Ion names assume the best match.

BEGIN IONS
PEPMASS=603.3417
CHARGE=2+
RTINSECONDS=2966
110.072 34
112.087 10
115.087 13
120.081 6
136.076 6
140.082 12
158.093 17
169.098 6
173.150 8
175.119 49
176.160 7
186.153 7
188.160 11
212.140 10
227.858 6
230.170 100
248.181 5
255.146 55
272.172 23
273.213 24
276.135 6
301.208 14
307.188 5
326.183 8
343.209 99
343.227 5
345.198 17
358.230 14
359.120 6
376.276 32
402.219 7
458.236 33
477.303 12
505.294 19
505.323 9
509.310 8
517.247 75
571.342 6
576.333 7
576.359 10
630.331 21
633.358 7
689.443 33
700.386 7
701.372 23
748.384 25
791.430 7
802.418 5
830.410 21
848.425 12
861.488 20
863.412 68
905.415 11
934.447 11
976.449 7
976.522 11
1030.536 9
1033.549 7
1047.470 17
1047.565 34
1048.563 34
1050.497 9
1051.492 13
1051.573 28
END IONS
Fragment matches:
* 376.276 = y1+
* 505.323 = y2+
* 576.359 = y3+
* 689.443 = y4+
* 861.488 = y6+
* 345.198 = b1+
* 402.219 = b2+
* 517.247 = b3+
* 630.331 = b4+
* 701.372 = b5+
* 830.410 = b6+
* 802.418 = a6+
* 230.170 = cleaved tag
ID: [+229.1629]-DGDLAEK[+229.1629]
Conf.: very high
Modified residues: a TMT 6/10/11-plex tag on the N-terminus and a TMT 6/10/11-plex tag on K7
Formula: C46[13C]8H90N10[15N]2O18
Precursor error: -1.4 ppm
Bond coverage: 6 of 6
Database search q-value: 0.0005
Observed mass: 1204.669 Da
Residues whose order the peaks leave open: none

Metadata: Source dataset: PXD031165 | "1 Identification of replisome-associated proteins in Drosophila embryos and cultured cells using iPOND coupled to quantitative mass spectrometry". Sample: Drosophila melanogaster. Sample details: extract: iPOND streptavidin pull-down of EdU-labelled nascent chromatin; multiplexed conditions: EdU pulse and thymidine chase replicates. Digest: trypsin. Which fragmentation method? HCD.